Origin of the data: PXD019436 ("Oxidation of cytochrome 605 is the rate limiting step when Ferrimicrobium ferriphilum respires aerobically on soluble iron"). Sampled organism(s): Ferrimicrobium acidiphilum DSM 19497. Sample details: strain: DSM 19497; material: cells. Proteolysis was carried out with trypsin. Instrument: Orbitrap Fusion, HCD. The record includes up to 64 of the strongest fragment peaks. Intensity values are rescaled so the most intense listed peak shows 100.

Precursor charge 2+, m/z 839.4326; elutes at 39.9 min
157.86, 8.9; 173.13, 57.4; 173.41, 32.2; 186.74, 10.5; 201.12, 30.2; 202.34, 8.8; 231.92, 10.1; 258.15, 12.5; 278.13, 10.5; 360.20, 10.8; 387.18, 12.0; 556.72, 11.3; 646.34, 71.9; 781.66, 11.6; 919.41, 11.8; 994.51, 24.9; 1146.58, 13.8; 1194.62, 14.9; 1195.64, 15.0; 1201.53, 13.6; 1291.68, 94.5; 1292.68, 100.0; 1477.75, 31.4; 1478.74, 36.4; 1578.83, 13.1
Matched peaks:
- y8, 994.51
- y10, 1194.62
- y11, 1291.68
- y11(2+), 646.34
- y13, 1477.75
- b2, 201.12
- b3, 258.15
- b4, 387.18
- a2, 173.13
- y10+i, 1195.64
- y11+i, 1292.68
- y13+i, 1478.74
Top hit: TVGEPSIEDTFEILK (high, 90%)
Modified residues: none; Elemental formula: C75H120N16O27; Calculated monoisotopic mass: 1676.8509 Da; Mass error: -0.1 ppm; Bonds covered: 5 of 14; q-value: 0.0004; From protein: ATP-dependent Clp protease ATP-binding subunit ClpC1 (clpC1, A0A0D8FUM5); Residues: 358-372; Species: Ferrimicrobium acidiphilum; Measured neutral mass: 1676.851 Da; Specificity: one end was not made by the enzyme; Residues whose order the peaks leave open: T1-V2, S6-I7, E8-K15